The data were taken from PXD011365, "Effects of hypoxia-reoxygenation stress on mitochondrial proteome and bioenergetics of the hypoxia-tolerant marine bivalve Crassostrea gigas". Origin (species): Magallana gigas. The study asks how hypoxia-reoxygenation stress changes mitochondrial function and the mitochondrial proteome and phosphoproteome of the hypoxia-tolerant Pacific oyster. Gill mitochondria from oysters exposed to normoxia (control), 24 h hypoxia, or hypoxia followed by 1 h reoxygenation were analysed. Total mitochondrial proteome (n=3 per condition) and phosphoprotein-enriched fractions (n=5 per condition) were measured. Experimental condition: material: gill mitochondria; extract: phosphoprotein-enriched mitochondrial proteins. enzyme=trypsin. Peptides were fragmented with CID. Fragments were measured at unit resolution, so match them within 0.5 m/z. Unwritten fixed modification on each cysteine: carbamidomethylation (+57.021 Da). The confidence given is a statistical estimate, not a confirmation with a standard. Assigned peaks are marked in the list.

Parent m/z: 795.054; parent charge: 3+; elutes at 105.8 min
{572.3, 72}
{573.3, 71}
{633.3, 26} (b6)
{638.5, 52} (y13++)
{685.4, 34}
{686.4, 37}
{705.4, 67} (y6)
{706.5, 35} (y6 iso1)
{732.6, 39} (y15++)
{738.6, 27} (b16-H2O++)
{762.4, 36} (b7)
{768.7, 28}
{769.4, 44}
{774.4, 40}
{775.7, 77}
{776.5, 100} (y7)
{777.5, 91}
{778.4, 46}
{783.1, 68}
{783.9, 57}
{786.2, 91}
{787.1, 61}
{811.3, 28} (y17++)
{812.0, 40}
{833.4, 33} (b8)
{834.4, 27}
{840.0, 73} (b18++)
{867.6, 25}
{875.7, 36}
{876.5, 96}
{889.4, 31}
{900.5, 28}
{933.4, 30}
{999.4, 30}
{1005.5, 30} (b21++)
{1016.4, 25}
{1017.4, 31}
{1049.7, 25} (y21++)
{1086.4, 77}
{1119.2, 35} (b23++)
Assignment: GEVSFIEASTSGPGSSNAPSFNIK (90%)
Elemental formula: C103H159N27O38; Theoretical neutral mass: 2382.1339 Da; Matched intensity: 32%; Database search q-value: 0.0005; Observed mass: 2382.140 Da; Order not shown by the fragments: G1-V3, S4-I6, T10-S11, G12-N17, P19-F21, N22-I23